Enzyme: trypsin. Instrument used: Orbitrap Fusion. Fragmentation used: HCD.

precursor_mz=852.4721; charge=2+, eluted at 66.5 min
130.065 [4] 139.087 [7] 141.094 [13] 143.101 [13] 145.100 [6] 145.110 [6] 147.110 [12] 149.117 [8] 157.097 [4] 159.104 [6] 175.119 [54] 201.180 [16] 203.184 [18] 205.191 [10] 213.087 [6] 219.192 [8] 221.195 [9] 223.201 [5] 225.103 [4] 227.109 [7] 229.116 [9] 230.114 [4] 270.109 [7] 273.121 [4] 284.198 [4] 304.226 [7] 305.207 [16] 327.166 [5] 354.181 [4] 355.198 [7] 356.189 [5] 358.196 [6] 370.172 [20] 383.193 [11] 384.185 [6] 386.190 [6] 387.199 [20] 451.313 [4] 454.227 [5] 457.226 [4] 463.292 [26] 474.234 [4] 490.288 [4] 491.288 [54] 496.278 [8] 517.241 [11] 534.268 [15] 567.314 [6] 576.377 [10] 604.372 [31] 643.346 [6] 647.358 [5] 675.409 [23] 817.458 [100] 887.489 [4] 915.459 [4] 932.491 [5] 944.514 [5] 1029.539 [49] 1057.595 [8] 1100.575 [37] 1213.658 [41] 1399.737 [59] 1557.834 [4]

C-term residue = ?
Arginine, written R.

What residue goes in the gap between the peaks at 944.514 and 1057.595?
The spacing comes out at 113.081. That corresponds to leucine or isoleucine (L/I), residue mass 113.084.

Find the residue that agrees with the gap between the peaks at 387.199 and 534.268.
A residue mass of 147.068, that of phenylalanine (F), matches the observed gap of 147.069.

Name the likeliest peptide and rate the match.
- [iTRAQ8plex]-WLAPDGLIFPDR - 99%

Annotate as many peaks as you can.
  175.12 y1
  387.20 y3
  534.27 y4
  647.36 y5
  817.46 y7
  932.49 y8
  1029.54 y9
  1100.58 y10
  1213.66 y11
  491.29 b1
  604.37 b2
  675.41 b3
  887.49 b5
  944.51 b6
  1057.60 b7
  273.12 y2-NH3
  370.17 y3-NH3
  517.24 y4-NH3
  915.46 y8-NH3
  463.29 a1
  576.38 a2
  213.09 internal PD
  270.11 internal PDG
  284.20 internal GLI
  383.19 internal PDGL
  496.28 internal PDGLI
  643.35 internal PDGLIF

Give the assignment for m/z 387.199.
The m/z 387.199 peak is y3, meaning the last 3 residues (PDR), charge 1+.

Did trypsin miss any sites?
No site was missed.

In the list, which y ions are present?
y1, y3, y4, y5, y7, y8, y9, y10 and y11.

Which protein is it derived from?
type I protein arginine methyltransferase (PRMT1, A0A8D1HIF9), residues 184 to 195; number of other genes with the same peptide: 4.